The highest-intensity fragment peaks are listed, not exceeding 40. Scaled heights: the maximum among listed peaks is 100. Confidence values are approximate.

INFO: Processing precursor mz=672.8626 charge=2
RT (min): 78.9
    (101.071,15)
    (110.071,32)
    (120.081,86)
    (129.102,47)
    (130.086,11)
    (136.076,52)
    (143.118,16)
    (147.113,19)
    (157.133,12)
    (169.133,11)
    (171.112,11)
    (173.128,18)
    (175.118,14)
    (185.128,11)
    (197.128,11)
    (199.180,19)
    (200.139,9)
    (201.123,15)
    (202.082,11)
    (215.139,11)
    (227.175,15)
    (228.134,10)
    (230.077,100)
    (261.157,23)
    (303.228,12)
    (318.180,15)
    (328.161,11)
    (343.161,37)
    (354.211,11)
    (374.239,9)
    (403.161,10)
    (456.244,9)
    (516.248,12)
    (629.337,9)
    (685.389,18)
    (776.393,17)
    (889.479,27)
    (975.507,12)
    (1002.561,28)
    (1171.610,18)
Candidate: [+57.0215]-DGIILC[+57.0215]ELINK
Confidence: 70%
Neutral mass: 1343.711 Da
Ions assigned: 129.10 y1-H2O, 130.09 y1-NH3, 147.11 y1, 202.08 a2, 230.08 b2, 261.16 y2, 343.16 b3, 374.24 y3, 403.16 internal-LC[+57.0215]E, 456.24 b4, 516.25 internal-ILC[+57.0215]E, 776.39 y6, 889.48 y7, 1002.56 y8

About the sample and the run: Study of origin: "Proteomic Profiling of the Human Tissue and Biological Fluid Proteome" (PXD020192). Biological source: Homo sapiens. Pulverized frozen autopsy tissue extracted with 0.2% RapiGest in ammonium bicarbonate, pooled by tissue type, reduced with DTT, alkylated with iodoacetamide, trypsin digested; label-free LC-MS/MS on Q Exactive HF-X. Sample conditions: material: medulla oblongata; clinical group: normal. Proteolysis was carried out with trypsin. Fragmentation technique: HCD.